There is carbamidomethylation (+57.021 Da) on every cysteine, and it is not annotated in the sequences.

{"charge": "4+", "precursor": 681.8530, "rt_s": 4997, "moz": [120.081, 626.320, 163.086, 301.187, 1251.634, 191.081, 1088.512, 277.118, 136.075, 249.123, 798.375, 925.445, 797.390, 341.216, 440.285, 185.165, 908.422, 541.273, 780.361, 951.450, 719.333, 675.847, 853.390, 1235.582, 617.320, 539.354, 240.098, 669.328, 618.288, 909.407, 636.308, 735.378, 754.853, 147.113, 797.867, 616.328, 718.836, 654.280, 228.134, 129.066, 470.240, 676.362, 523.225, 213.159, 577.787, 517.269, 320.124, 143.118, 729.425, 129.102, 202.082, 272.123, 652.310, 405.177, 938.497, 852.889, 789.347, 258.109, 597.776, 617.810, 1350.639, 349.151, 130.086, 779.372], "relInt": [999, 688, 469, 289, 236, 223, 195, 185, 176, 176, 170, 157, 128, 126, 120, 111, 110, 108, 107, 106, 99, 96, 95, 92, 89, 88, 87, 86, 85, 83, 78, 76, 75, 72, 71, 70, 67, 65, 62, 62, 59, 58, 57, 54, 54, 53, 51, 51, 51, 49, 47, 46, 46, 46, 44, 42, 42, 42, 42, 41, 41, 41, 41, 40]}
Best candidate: VIQVVQSDSFEAAVPSNSHIVSEPGK, probability 99%
Modifications: none
Chemical formula: C119H190N32O41
Calculated mass: 2723.3766 Da
From protein: CD226 antigen (CD226, Q15762)
Position in protein: 121-146
Species: Homo sapiens
Observed mass: 2723.383 Da
Stretches of unproven order: V1-I2, Q6-F10, E11-A13, S16-H19, S22-E23, P24-G25
Assigned peaks:
y1	147.113
y3	301.187
y5	517.269
y6	616.328
y7	729.425
y11(2+)	577.787
y12	1251.634
y12(2+)	626.320
y13(2+)	675.847
y16(3+)	541.273
b2	213.159
b3	341.216
b4	440.285
b5	539.354
y1-H2O	129.102
y1-NH3	130.086
y12-H2O(2+)	617.320
y12-NH3(2+)	617.810
b9-H2O	938.497
a2	185.165
int. SN	202.082
int. QV	228.134
int. FE-CO	249.123
int. EAA	272.123
int. FE	277.118
int. PSNSH	523.225
int. PSNSHI	636.308
immonium F	120.081

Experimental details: This sample is of Homo sapiens origin. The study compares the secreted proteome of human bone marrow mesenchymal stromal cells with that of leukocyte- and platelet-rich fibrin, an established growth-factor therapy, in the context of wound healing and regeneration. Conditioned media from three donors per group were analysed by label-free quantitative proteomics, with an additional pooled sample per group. Sample conditions: material: L-PRF conditioned medium; extract: conditioned medium, 3 kDa ultrafiltration. Protease for the digest: trypsin. These are HCD spectra acquired on LTQ Orbitrap Elite.